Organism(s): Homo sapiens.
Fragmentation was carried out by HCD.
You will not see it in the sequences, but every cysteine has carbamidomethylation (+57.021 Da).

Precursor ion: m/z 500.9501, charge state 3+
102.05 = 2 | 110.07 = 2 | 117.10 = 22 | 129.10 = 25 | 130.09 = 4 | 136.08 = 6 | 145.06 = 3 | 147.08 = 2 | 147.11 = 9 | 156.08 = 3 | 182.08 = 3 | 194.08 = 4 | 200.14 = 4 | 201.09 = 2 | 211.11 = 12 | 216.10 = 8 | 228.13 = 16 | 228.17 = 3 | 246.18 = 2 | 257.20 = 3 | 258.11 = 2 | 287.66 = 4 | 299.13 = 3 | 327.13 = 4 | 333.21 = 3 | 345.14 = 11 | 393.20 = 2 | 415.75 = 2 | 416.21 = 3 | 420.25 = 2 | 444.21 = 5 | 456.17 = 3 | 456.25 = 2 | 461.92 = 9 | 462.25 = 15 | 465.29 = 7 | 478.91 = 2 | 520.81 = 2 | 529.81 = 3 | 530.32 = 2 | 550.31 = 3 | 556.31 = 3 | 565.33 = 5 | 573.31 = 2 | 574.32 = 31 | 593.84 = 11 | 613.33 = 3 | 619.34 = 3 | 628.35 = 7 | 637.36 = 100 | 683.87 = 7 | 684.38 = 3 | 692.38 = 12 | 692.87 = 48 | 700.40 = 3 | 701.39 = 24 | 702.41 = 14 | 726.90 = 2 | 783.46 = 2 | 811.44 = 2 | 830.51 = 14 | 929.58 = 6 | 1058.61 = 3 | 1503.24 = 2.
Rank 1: VQSGAEVKKPGSSVK - confident
Modifications: none
Chemical formula: C64H113N19O22
Monoisotopic mass: 1499.8308 Da
Precursor mass error: -1.5 ppm
Bond coverage: 13 of 14
Measured neutral mass: 1499.828 Da
Peaks accounted for:
ion	m/z
immonium E	102.05
y1-H2O	129.10
y1-NH3	130.09
SG internal	145.06
y1	147.11
a2	200.14
AE internal	201.09
b2-NH3	211.11
QS internal	216.10
b2	228.13
y2-H2O	228.17
y2	246.18
KK internal	257.20
GAE internal	258.11
y6++	287.66
y3	333.21
SGAE internal	345.14
y8++	415.75
y4	420.25
y9++	465.29
y10-H2O++	520.81
y10++	529.81
y6-H2O	556.31
y11++	565.33
y6	574.32
y12++	593.84
y13-H2O++	628.35
y13++	637.36
y14-H2O++	692.38
y14-NH3++	692.87
y14++	701.39
y7	702.41
y8	830.51
y9	929.58
y10	1058.61